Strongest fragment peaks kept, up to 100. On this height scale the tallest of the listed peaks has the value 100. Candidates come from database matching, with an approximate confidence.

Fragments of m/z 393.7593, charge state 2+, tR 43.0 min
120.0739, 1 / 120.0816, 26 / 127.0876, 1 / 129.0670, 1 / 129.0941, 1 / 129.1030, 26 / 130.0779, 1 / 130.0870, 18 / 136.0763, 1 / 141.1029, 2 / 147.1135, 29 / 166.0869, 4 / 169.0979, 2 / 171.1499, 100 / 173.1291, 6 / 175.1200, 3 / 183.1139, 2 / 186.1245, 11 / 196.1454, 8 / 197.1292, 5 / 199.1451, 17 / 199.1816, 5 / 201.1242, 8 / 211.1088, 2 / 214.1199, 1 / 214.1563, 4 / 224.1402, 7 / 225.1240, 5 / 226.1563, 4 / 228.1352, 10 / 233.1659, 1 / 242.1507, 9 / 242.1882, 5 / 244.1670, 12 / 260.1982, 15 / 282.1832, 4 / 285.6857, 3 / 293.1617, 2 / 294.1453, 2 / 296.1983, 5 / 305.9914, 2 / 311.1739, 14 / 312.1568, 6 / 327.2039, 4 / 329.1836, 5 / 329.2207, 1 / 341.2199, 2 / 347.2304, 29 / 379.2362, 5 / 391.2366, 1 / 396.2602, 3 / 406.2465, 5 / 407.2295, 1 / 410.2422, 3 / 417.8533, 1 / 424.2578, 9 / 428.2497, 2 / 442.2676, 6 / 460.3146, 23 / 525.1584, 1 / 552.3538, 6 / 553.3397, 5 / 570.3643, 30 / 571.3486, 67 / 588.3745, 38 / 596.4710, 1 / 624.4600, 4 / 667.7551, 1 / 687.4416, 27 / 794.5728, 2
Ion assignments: 147.1135 (y1) | 260.1982 (y2) | 347.2304 (y3) | 460.3146 (y4) | 588.3745 (y5) | 687.4416 (y6) | 199.1451 (b2) | 327.2039 (b3) | 129.1030 (y1-H2O) | 130.0870 (y1-NH3) | 242.1882 (y2-H2O) | 329.2207 (y3-H2O) | 570.3643 (y5-H2O) | 571.3486 (y5-NH3) | 285.6857 (y5-H2O²⁺) | 171.1499 (a2) | 173.1291 (int(LS-CO)) | 183.1139 (int(LS-H2O)) | 201.1242 (int(LS)) | 214.1563 (int(QL-CO)) | 228.1352 (int(VQ)) | 242.1507 (int(QL)) | 311.1739 (int(QLS-H2O)) | 329.1836 (int(QLS)) | 341.2199 (int(VQL)) | 428.2497 (int(VQLS)) | 442.2676 (int(QLSL))
Ranking:
  VVQLSLK	near certain, 99%
Mods: none
Monoisotopic mass: 785.5011 Da
Precursor error: +3.8 ppm
Matched intensity: 74%
Cleavages seen: 6 of 6
Taxon: Homo sapiens
Observed mass: 785.504 Da
Residues the ladder does not order: none

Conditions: The sample analysed here came from Homo sapiens. Enzymatic digestion was performed using trypsin. The fragments were produced by HCD.